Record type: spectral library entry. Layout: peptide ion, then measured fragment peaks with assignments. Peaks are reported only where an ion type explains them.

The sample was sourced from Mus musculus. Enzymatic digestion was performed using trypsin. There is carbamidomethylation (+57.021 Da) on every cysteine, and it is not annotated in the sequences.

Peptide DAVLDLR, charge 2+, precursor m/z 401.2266
• 143.118; 8.9 [internal-AV-CO]
• 158.092; 8.8 [y1-NH3]
• 159.076; 48.9 [a2]
• 171.113; 3.0 [internal-AV]
• 175.119; 90.2 [y1]
• 185.165; 19.4 [internal-VL-CO]
• 187.071; 38.2 [b2]
• 201.123; 3.6 [internal-LD-CO]
• 213.160; 8.1 [internal-VL]
• 229.117; 2.4 [internal-LD]
• 258.144; 2.9 [a3]
• 271.176; 15.0 [y2-NH3]
• 286.139; 7.1 [b3]
• 288.203; 100.0 [y2]
• 403.229; 24.9 [y3]
• 516.313; 48.6 [y4]
• 615.382; 32.9 [y5]
Assignment confidence: firm

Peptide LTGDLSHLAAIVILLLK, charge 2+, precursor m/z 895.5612
• 110.072; 51.8 [imm. H]
• 129.102; 68.9 [y1-H2O]
• 130.086; 49.0 [y1-NH3]
• 147.113; 100.0 [y1]
• 199.180; 23.3 [internal-IL-CO]
• 215.139; 22.4 [b2]
• 227.175; 28.0 [internal-IL]
• 260.197; 81.3 [y2]
• 338.182; 31.5 [internal-LSH]
• 373.281; 73.1 [y3]
• 387.186; 31.5 [b4]
• 486.361; 42.4 [y4]
• 546.805; 54.7 [b11++]
• 596.339; 62.5 [b12++]
• 596.842; 82.6 [b12++ isotope]
• 652.886; 36.6 [b13++]
• 706.364; 22.0 [b7-H2O]
• 837.447; 42.9 [b8]
• 908.477; 24.8 [b9]
• 953.681; 51.1 [y9]
• 979.523; 93.2 [b10]
• 1066.752; 29.5 [y10]
• 1092.608; 87.3 [b11]
• 1191.667; 87.8 [b12]
• 1304.763; 51.1 [b13]
Assignment confidence: firm

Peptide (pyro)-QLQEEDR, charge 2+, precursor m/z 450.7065
• 101.071; 36.4 [imm. Q]
• 102.055; 20.6 [imm. E]
• 158.092; 17.0 [y1-NH3]
• 175.119; 100.0 [y1]
• 197.128; 91.9 [a2]
• 225.122; 26.0 [b2]
• 290.146; 31.3 [y2]
• 329.641; 25.0 [y5-H2O++]
• 353.180; 18.4 [b3]
• 419.189; 34.8 [y3]
• 548.230; 53.7 [y4]
• 659.261; 27.2 [y5-NH3]
Assignment confidence: firm